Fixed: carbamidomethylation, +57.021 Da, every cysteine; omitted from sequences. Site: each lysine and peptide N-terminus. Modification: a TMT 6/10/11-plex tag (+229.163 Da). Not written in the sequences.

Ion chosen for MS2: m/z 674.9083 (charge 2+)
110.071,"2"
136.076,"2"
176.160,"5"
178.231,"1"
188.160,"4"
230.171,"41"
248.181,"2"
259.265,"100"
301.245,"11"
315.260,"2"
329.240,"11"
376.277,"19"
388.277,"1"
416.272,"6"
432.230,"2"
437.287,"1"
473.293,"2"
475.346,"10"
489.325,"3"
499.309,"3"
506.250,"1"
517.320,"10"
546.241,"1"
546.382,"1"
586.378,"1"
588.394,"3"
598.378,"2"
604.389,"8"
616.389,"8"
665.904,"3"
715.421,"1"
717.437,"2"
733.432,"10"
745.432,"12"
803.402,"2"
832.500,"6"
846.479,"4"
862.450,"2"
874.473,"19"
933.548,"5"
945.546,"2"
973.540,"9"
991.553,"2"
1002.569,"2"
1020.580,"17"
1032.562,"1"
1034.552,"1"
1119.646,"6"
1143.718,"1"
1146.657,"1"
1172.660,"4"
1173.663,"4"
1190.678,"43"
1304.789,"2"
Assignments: {"230.171": "cleaved tag", "301.245": "a1", "329.240": "b1", "376.277": "y1", "388.277": "a2", "416.272": "b2", "475.346": "y2", "489.325": "a3", "499.309": "b3-H2O", "517.320": "b3", "586.378": "y3-H2O", "588.394": "a4", "598.378": "b4-H2O", "604.389": "y3", "616.389": "b4", "665.904": "parent-H2O++", "715.421": "y4-H2O", "717.437": "a5", "733.432": "y4", "745.432": "b5", "832.500": "y5", "846.479": "a6", "874.473": "b6", "933.548": "y6", "945.546": "a7", "973.540": "b7", "1002.569": "y7-H2O", "1020.580": "y7"}
Possible identities:
  VSTVEEVK (near certain)
Modifications: only the fixed ones
Molecular formula: C54[13C]8H107N11[15N]2O19
Calculated monoisotopic mass: 1347.8015 Da
Precursor mass error: +0.4 ppm
Explained intensity: 54%
Cleavages seen: 7 of 7
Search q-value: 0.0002
Source protein: Large ribosomal subunit protein uL10 (rplJ, P42923)
Residues: 117-124
Stretches of unproven order: none

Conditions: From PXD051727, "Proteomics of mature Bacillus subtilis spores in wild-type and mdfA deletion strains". Source organism: Bacillus subtilis PY79. Experimental condition: strain: PY79; material: mature spores; extract: high pH reversed-phase peptide fraction; fraction: 2. Proteolytic enzyme: trypsin. The experiment used Orbitrap Fusion as its mass spectrometer.